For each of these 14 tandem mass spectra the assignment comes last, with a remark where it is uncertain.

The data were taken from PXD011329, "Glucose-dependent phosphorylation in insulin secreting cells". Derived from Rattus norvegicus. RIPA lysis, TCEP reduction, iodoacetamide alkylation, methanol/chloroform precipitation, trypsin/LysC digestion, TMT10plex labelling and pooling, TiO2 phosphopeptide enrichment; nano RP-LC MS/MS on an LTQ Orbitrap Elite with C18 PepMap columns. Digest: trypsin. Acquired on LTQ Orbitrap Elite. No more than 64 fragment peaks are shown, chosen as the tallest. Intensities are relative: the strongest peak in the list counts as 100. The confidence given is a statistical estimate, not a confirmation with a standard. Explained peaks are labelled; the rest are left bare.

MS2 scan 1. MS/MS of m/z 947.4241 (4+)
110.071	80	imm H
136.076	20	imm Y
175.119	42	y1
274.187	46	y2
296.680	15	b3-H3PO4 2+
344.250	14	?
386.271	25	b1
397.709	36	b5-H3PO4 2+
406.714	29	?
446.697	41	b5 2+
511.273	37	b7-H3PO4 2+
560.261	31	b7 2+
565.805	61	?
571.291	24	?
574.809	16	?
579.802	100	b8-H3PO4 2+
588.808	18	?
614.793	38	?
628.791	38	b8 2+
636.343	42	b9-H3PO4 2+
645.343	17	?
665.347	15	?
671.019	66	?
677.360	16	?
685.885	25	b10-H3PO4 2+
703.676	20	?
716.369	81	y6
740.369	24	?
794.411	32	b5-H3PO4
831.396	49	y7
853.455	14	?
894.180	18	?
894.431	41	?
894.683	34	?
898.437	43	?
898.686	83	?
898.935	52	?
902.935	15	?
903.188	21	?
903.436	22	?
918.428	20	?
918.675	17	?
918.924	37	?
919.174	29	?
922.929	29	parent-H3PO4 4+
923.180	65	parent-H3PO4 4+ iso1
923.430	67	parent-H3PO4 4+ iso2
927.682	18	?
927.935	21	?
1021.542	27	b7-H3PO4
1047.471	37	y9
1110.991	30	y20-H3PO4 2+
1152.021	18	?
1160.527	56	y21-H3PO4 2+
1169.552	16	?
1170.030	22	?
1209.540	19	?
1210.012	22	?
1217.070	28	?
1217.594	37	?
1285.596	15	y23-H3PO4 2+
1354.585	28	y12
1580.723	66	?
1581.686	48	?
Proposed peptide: [TMT6plex]-RHS[Phospho]SDINHLVTQGRES[Phospho]PEGSYTDDANQEVR
Probability correct: 0.75
Runners-up: [TMT6plex]-RHS[Phospho]SDINHLVT[Phospho]QGRESPEGSYTDDANQEVR, probability 0.05; [TMT6plex]-RHSS[Phospho]DINHLVTQGRES[Phospho]PEGSYTDDANQEVR, probability 0.05
The site of the modification is ambiguous.
Protein match: Formin-binding protein 1-like (Fnbp1l, Q2HWF0)

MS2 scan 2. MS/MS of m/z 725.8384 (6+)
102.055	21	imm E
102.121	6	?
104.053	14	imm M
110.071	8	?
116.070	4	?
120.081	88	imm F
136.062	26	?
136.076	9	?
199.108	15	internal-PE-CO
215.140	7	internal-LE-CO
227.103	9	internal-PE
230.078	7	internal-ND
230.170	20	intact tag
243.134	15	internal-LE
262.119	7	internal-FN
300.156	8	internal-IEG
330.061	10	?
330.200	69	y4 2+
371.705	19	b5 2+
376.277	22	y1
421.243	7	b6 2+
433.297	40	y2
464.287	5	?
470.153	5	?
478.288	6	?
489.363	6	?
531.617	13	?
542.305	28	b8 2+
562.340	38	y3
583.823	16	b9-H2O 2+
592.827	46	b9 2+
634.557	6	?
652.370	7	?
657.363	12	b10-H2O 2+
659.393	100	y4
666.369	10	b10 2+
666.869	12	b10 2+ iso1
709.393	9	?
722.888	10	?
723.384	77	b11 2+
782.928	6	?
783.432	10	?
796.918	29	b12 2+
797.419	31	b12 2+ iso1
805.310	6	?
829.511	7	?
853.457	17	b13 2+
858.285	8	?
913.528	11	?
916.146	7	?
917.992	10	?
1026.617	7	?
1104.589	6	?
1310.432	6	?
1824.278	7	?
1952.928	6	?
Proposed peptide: [TMT6plex]-RPSGDVLETFNFLENADDS[Phospho]DEEENDMIEGIPEGK[TMT6plex]
Probability correct: 0.90
Molecular formula: C176[13C]8H284N43[15N]2O72PS
Calculated mass: 4348.9612 Da
Precursor error: +5.9 ppm
Protein match: Striatin-3 (Strn3, P58405)
Order taken from the database: R1-D5, L7-E8, E14-I30

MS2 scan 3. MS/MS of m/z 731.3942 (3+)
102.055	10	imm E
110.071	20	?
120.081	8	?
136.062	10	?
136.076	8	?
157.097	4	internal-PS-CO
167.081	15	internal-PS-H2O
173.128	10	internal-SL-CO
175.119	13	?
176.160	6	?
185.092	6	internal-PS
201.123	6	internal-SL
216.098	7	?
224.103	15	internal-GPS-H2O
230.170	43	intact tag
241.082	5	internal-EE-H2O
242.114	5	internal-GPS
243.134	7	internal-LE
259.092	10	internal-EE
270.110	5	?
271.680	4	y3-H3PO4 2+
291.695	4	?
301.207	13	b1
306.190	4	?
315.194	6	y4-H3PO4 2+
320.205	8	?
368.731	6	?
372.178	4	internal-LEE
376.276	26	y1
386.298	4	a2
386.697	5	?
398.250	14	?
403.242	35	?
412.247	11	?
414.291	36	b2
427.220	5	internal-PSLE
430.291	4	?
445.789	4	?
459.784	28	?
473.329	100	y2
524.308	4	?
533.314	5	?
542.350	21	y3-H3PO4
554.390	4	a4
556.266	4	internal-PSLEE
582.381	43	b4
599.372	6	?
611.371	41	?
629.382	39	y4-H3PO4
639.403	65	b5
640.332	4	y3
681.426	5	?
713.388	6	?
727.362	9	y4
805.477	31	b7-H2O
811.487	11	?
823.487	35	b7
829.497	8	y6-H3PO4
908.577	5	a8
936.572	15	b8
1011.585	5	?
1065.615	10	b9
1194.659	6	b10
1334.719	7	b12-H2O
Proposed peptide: [TMT6plex]-ALPAGPSLEEASLSS[Phospho]PK[TMT6plex]
Probability correct: 0.99
Molecular formula: C88[13C]8H161N20[15N]2O33P
Calculated mass: 2191.1543 Da
Precursor error: +2.9 ppm
Order taken from the database: P3-A4, P6-S7, A11-L13

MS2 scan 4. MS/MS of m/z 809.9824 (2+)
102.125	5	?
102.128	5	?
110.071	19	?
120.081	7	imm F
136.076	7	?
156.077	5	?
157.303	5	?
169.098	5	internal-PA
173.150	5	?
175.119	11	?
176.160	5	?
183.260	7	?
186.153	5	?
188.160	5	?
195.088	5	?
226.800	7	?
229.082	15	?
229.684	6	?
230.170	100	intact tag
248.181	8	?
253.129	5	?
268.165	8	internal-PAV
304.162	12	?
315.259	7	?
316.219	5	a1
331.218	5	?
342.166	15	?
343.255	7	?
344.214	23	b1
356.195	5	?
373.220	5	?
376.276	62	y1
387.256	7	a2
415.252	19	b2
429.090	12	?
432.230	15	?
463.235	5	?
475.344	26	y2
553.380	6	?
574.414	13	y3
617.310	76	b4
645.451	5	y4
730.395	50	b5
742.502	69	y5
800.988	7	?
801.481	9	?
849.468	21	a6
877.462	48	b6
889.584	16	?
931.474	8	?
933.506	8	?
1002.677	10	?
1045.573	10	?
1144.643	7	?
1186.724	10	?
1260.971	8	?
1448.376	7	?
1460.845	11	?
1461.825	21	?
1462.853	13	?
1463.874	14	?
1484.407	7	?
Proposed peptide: [TMT6plex]-NASDLFPAVVK[TMT6plex]
Probability correct: 0.99
Molecular formula: C69[13C]8H125N15[15N]2O20
Calculated mass: 1617.9496 Da
Precursor error: +0.4 ppm
Order taken from the database: S3-D4

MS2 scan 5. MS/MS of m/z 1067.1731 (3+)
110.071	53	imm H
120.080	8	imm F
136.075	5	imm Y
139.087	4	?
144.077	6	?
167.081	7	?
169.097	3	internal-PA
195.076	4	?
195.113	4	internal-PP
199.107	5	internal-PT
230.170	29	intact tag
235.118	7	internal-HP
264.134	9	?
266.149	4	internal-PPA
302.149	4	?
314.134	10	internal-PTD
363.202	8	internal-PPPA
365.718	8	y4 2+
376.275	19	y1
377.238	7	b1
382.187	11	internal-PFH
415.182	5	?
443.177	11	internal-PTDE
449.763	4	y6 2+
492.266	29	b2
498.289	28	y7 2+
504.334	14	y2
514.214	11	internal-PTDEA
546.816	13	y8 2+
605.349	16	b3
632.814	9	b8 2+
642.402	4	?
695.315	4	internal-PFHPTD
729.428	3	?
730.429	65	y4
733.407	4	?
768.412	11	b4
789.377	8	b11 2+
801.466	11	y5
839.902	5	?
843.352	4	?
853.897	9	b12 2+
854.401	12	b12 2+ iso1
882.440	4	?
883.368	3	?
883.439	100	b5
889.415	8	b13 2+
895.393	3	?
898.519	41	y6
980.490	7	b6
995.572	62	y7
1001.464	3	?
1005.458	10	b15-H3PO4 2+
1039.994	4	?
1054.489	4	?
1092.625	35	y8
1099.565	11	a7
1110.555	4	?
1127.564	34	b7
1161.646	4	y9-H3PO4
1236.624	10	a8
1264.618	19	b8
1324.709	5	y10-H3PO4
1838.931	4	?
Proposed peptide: [TMT6plex]-FDIYDPFHPTDEAYS[Phospho]PPPAPEQK[TMT6plex]
Probability correct: 0.99
Molecular formula: C140[13C]8H210N29[15N]2O46P
Calculated mass: 3198.4993 Da
Precursor error: -0.6 ppm
Protein match: Splicing factor, arginine/serine-rich 19 (Scaf1, Q63624)
Order taken from the database: P9-D11, Y14-S15, P20-E21

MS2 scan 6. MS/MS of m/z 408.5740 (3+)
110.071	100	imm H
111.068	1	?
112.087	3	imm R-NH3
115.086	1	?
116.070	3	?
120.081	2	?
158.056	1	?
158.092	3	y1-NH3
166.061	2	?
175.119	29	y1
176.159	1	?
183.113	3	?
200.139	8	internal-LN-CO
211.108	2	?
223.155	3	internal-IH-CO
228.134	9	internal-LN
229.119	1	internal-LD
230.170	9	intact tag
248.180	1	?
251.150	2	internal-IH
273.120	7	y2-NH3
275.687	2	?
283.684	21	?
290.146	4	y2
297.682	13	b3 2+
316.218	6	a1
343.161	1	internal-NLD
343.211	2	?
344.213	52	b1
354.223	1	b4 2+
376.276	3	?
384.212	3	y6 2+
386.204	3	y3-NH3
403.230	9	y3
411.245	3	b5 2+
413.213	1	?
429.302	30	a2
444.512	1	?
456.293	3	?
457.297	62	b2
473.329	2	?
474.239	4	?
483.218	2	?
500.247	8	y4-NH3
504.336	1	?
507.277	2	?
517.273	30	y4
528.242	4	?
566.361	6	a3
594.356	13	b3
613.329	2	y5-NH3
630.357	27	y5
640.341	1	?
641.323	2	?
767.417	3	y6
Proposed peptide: [TMT6plex]-NIHLNLDR
Probability correct: 0.99
Molecular formula: C50[13C]4H91N16[15N]O15
Calculated mass: 1222.6985 Da
Precursor error: +1.4 ppm
Protein match: RNA-binding protein 8A (Rbm8a, Q27W01)
Order taken from the database: none

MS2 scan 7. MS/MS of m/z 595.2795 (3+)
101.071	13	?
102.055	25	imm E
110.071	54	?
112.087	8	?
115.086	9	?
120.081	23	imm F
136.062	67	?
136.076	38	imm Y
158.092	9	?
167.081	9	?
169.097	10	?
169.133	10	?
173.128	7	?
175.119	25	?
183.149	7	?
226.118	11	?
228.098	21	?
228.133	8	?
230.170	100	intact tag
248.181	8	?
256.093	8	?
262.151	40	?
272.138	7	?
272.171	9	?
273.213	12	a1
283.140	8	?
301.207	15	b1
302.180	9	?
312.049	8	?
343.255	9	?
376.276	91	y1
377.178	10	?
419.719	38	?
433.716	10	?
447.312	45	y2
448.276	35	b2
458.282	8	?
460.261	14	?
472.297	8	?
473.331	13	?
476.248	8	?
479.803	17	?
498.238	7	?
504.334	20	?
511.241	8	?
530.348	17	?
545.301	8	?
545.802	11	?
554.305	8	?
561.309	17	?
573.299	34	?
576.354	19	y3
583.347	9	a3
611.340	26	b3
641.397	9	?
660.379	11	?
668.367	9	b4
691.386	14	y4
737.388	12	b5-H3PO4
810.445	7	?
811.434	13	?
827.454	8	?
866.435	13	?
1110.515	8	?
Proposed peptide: [TMT6plex]-AFYGS[Phospho]EEDEAK[TMT6plex]
Probability correct: 0.99
Molecular formula: C70[13C]8H117N14[15N]2O29P
Calculated mass: 1782.8119 Da
Precursor error: +2.7 ppm
Order taken from the database: S5-E7

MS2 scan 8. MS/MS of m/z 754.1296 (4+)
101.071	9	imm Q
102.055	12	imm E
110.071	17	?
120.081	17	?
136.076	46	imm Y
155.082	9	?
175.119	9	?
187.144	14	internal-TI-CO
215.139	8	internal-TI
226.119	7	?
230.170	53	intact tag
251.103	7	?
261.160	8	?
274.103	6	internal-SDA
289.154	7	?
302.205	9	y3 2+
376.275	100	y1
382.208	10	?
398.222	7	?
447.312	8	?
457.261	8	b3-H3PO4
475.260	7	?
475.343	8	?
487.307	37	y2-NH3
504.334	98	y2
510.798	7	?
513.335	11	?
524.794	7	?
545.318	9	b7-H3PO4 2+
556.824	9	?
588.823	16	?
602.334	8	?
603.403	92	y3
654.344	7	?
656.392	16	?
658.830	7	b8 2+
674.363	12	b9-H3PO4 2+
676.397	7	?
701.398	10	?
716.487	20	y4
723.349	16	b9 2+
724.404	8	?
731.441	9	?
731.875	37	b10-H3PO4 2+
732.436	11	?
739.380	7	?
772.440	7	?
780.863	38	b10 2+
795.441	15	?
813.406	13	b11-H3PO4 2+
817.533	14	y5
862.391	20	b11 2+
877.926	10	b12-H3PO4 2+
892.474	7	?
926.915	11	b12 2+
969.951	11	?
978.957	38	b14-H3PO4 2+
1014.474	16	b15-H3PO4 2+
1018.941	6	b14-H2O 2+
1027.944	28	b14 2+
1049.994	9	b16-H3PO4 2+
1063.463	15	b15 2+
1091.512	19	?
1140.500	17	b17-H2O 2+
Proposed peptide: [TMT6plex]-TGS[Phospho]TSSK[TMT6plex]EEDYESDAATIVQK[TMT6plex]
Probability correct: 0.40
Runners-up: [TMT6plex]-T[Phospho]GSTSSK[TMT6plex]EEDYESDAATIVQK[TMT6plex], probability 0.35; [TMT6plex]-TGSTS[Phospho]SK[TMT6plex]EEDYESDAATIVQK[TMT6plex], probability 0.10; [TMT6plex]-TGST[Phospho]SSK[TMT6plex]EEDYESDAATIVQK[TMT6plex], probability 0.10
The site of the modification is ambiguous.

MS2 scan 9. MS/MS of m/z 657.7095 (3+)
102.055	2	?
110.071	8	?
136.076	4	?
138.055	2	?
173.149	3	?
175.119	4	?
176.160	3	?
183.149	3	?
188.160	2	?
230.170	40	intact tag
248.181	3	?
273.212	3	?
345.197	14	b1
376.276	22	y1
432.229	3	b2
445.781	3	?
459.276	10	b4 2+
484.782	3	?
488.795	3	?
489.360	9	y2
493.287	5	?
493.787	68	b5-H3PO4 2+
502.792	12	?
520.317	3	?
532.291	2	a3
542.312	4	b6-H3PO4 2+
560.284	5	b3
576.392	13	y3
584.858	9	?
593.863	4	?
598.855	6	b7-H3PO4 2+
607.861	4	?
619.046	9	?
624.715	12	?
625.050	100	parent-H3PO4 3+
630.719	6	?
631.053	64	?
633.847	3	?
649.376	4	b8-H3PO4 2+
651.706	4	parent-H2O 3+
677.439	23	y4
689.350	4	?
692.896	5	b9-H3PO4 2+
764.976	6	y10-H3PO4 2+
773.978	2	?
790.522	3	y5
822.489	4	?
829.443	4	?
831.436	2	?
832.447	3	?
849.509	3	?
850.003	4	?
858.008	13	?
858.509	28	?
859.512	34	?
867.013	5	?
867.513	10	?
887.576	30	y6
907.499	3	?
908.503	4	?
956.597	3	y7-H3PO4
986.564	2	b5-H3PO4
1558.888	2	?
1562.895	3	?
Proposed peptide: [TMT6plex]-DSQK[TMT6plex]S[Phospho]PITSLK[TMT6plex]
Probability correct: 0.99
Molecular formula: C75[13C]12H151N17[15N]3O28P
Calculated mass: 1970.1058 Da
Precursor error: +0.4 ppm
Protein match: BRCA1-A complex subunit RAP80 (Uimc1, Q5PQK4)
Order taken from the database: none

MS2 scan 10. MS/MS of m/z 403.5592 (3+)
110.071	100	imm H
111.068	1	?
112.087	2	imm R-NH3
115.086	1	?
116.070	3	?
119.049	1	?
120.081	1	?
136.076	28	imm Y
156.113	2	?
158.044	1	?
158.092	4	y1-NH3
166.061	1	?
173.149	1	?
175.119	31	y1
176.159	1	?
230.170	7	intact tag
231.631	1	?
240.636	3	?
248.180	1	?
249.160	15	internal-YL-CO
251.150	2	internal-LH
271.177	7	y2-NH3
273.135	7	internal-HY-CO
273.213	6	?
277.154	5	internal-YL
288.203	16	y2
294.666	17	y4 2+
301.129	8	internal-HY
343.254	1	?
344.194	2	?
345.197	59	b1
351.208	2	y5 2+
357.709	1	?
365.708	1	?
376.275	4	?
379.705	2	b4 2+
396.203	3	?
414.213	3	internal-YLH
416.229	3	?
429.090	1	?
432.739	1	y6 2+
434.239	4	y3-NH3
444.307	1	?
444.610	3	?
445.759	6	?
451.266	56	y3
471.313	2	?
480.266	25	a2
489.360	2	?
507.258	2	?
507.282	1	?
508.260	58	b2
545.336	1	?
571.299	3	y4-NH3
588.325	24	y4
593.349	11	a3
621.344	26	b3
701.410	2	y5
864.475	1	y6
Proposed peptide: [TMT6plex]-DYLHYIR
Probability correct: 0.99
Molecular formula: C54[13C]4H86N13[15N]O14
Calculated mass: 1207.6552 Da
Precursor error: +0.4 ppm
Order taken from the database: none

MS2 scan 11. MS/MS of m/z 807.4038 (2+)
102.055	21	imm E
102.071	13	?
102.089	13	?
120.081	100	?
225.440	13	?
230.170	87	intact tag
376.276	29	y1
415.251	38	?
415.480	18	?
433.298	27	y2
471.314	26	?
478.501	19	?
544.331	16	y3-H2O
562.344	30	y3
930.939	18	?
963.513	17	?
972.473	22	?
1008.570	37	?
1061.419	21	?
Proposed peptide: [TMT6plex]-SHTS[Phospho]TQTEGK[TMT6plex]
Probability correct: 0.25
Runners-up: [TMT6plex]-S[Phospho]HTSTQTEGK[TMT6plex], probability 0.20; [TMT6plex]-SHTSTQT[Phospho]EGK[TMT6plex], probability 0.20; [TMT6plex]-SHT[Phospho]STQTEGK[TMT6plex], probability 0.15
The site of the modification is ambiguous.

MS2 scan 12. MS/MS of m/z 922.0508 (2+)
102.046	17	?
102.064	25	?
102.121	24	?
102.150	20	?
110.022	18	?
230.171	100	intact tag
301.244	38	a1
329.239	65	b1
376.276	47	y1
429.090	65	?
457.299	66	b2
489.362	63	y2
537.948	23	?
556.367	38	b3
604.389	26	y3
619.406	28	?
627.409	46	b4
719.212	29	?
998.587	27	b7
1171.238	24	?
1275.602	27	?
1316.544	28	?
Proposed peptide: [TMT6plex]-VQVALEELQDLK[TMT6plex]
Probability correct: 0.99
Molecular formula: C77[13C]8H145N17[15N]2O25
Calculated mass: 1842.0868 Da
Precursor error: +0.1 ppm
Order taken from the database: L5-E7, L8-Q9

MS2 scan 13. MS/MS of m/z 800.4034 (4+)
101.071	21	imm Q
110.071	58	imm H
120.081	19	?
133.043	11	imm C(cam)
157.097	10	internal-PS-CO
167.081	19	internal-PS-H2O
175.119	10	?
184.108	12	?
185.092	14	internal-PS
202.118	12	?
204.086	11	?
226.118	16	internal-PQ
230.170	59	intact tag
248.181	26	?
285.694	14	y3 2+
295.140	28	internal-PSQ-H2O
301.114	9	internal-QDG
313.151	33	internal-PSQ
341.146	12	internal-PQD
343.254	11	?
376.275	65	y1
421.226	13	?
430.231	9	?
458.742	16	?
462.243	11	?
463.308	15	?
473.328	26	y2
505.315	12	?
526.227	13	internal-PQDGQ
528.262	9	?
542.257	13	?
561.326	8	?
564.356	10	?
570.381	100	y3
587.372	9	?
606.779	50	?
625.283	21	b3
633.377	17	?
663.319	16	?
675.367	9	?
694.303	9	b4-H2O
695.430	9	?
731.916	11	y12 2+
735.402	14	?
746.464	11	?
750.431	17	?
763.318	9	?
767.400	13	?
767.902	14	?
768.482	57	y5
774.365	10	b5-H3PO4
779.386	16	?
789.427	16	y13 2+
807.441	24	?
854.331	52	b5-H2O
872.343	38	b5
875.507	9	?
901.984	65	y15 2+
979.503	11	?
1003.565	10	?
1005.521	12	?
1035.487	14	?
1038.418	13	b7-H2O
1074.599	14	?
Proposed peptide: [TMT6plex]-S[Phospho]LDSC[Carbamidomethyl]PSQVLPQDGQVTATHPTPPK[TMT6plex]
Probability correct: 0.85
Molecular formula: C129[13C]8H223N34[15N]2O47PS
Calculated mass: 3197.5834 Da
Precursor error: +0.3 ppm
Order taken from the database: S1-D3, S4-C5, P6-L10, P11-Q12, G14-H20, P21-T22

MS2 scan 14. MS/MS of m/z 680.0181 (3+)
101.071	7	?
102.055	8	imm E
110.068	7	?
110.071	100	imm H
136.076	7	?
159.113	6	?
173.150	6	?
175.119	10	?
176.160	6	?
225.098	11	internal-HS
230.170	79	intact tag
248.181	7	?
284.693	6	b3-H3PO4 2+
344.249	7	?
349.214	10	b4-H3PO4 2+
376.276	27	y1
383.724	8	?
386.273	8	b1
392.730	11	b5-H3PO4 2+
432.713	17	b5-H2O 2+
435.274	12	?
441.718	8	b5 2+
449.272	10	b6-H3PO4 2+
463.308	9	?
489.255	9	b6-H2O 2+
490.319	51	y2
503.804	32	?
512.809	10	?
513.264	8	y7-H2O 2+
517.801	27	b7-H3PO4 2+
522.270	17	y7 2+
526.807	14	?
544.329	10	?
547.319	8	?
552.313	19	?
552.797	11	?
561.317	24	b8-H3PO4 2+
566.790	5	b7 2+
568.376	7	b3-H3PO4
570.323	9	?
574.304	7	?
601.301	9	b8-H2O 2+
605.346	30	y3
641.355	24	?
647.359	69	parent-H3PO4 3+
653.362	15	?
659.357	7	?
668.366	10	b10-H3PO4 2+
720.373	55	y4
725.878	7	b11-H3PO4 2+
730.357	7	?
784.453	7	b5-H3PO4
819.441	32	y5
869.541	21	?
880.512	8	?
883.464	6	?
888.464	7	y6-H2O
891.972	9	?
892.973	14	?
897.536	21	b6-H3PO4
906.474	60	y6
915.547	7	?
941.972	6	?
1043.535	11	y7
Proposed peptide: [TMT6plex]-RLS[Phospho]ESLHSVDDNK[TMT6plex]
Probability correct: 0.98
Molecular formula: C77[13C]8H143N22[15N]2O31P
Calculated mass: 2037.0298 Da
Precursor error: +1.3 ppm
Order taken from the database: L2-S5